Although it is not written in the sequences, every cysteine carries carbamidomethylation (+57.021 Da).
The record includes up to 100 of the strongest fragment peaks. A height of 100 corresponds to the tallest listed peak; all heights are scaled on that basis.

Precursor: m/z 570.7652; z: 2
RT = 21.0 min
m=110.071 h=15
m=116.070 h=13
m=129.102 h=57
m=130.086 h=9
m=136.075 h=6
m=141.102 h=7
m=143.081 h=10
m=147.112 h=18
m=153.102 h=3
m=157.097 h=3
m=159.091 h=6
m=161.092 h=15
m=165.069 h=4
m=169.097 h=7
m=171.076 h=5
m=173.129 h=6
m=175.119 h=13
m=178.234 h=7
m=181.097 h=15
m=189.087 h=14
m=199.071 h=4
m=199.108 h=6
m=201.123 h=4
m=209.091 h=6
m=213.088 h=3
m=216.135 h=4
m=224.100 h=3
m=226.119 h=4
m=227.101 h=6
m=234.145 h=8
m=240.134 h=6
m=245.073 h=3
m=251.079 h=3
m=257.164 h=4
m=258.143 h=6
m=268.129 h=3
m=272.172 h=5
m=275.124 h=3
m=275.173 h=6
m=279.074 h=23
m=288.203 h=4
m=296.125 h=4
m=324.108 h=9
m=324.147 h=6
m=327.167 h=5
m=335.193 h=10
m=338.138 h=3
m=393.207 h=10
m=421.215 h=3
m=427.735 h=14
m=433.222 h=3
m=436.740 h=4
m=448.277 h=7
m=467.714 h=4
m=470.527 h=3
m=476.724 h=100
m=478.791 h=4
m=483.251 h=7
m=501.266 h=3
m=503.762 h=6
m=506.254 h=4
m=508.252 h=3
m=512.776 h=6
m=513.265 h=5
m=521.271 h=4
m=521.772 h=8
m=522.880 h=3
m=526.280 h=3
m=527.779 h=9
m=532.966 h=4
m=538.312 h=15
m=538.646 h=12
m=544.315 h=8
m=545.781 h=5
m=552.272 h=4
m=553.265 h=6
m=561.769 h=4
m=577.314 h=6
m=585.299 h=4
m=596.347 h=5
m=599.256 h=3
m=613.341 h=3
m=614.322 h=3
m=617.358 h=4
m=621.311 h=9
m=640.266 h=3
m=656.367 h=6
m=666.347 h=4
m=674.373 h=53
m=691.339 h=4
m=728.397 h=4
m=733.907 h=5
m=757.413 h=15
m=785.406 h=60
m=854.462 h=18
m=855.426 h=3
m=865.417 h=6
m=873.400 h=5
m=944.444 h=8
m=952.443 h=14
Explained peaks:
147.112 → y1 +K
234.145 → y2 +S
335.193 → y3 +T
448.277 → y4 +L
577.314 → y5 +E
674.373 → y6 +P
952.443 → y8 +PT[Phospho]
476.724 → y8^2
189.087 → b2 +ST
129.102 → y1-H2O
130.086 → y1-NH3
216.135 → y2-H2O
656.367 → y6-H2O
757.413 → y7-H3PO4
854.462 → y8-H3PO4
427.735 → y8-H3PO4^2
467.714 → y8-H2O^2
171.076 → b2-H2O
268.129 → b3-H2O
161.092 → a2
258.143 → a3
521.772 → prec-H3PO4^2
Proposed peptide: STPT[Phospho]PELTSK
How sure: very strong
Mods: phosphorylation on T4
Elemental formula: C45H78N11O21P
Calculated mass: 1139.5111 Da
Precursor error: +4.1 ppm
Cleavages seen: 7 of 9
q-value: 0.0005
Source protein: SH3-containing GRB2-like protein 3-interacting protein 1 (Sgip1, Q8VD37)
Measured neutral mass: 1139.516 Da
Residues whose order the peaks leave open: S1-T2, P3-T4

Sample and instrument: The sample comes from Mus musculus. Recorded for this sample: strain: C57; material: sensorimotor cortex homogenate; treatment: alpha-synuclein preformed fibrils; time: 3 months post-injection; extract: phosphopeptide enrichment (PolyMAC). Peptides were produced with trypsin as the protease. Spectra were recorded on Orbitrap Fusion Lumos using HCD fragmentation.